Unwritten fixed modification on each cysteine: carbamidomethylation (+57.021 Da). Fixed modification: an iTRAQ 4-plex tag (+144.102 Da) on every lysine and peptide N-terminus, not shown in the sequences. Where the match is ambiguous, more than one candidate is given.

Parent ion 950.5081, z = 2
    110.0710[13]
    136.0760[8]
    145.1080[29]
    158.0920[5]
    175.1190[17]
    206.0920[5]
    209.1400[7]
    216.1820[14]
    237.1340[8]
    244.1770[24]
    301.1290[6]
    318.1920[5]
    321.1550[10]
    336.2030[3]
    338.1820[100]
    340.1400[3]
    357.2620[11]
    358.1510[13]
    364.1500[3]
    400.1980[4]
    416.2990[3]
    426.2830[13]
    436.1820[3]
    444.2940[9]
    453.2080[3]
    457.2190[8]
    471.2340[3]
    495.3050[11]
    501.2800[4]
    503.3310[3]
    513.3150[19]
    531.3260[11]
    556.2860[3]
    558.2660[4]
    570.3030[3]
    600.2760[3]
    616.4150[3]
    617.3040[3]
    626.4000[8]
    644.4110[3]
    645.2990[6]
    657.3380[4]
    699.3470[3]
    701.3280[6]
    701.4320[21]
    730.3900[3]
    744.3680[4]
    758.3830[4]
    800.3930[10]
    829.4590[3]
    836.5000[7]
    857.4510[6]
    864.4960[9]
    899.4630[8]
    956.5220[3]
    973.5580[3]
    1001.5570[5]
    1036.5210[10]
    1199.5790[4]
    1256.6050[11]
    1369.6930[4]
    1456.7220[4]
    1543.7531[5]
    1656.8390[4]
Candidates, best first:
1. VLSSLGYHVVTFDYR [99%]
Calculated monoisotopic mass: 1899.0012 Da; Explained intensity: 87%; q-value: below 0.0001; Protein: Lysophosphatidylserine lipase ABHD12 (Abhd12, Q99LR1); Location: 192-206; Species: Mus musculus; Measured neutral mass: 1899.002 Da
Peak identities: y2 338.1820, whole tag 145.1080, b1 244.1770, b6 701.4320, b4-18 513.3150, y1 175.1190, a1 216.1820, immonium H 110.0710, internal-GYH 358.1510, b3-18 426.2830, b2 357.2620, b4 531.3260, y10 1256.6050, y2-17 321.1550, y8 1036.5210, y6 800.3930, b3 444.2940, b7 864.4960, b5-18 626.4000, internal-HV 237.1340, y7 899.4630, immonium Y 136.0760, internal-GYHV 457.2190, a7 836.5000, internal-HV-28 209.1400, y5 701.3280, internal-YH 301.1290, y13 1543.7531, b8 1001.5570, y1-17 158.0920, y14 1656.8390, y9 1199.5790, y11 1369.6930, internal-YHV 400.1980, b8^2 501.2800, y12 1456.7220, b5 644.4110, a4 503.3310, y4 600.2760, internal-HVV 336.2030, a8 973.5580, internal-TFD 364.1500, y3-17 436.1820, a5 616.4150, a3 416.2990, internal-LGYH 471.2340, y3 453.2080

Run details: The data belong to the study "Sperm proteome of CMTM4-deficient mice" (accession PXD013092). The sample was sourced from Mus musculus. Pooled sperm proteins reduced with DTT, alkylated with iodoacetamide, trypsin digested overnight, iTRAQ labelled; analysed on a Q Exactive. Sample conditions: material: sperm; itraq mix: Cmtm4 knockout and wild type. Digestion of the proteins employed trypsin. The instrument in this experiment was Q Exactive.